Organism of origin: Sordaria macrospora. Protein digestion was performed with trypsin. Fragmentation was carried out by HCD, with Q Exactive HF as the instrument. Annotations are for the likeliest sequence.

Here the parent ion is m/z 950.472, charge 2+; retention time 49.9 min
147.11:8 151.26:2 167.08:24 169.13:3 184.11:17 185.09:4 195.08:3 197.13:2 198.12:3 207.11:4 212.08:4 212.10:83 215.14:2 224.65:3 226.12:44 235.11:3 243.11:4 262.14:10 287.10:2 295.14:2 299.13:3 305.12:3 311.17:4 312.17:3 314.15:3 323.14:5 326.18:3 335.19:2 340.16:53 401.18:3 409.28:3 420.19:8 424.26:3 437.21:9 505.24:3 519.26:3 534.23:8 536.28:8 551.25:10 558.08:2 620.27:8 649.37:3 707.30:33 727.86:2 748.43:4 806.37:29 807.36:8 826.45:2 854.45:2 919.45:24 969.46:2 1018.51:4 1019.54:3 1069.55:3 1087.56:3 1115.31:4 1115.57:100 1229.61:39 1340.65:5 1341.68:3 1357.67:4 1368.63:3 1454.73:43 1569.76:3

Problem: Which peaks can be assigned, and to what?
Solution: y10 = 1115.57 | int(PN) = 212.10 | int(NPQ) = 340.16 | int(PQ) = 226.12 | y13 = 1454.73 | y11 = 1229.61 | y6 = 707.30 | y7 = 806.37 | int(SP-H2O) = 167.08 | y8 = 919.45 | int(PN-CO) = 184.11 | y2 = 262.14 | int(PNPQN) = 551.25 | int(PNPQ) = 437.21 | y5 = 620.27 | int(PQNPV) = 536.28 | y1 = 147.11 | y12-NH3 = 1340.65 | a2 = 207.11 | y12 = 1357.67 | int(SP) = 185.09 | int(NPV) = 311.17 | y9 = 1018.51 | int(QN) = 243.11 | y4 = 505.24 | int(PQ-CO) = 198.12 | int(SPN) = 299.13 | b2 = 235.11 | int(PQNPVI) = 649.37 | int(NPVI) = 424.26 | int(PVIV) = 409.28 | b3-H2O = 314.15 | y13++ = 727.86

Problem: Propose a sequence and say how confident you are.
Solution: FSPNPQNPVIVSS[Formyl]GWDK, probability 0.85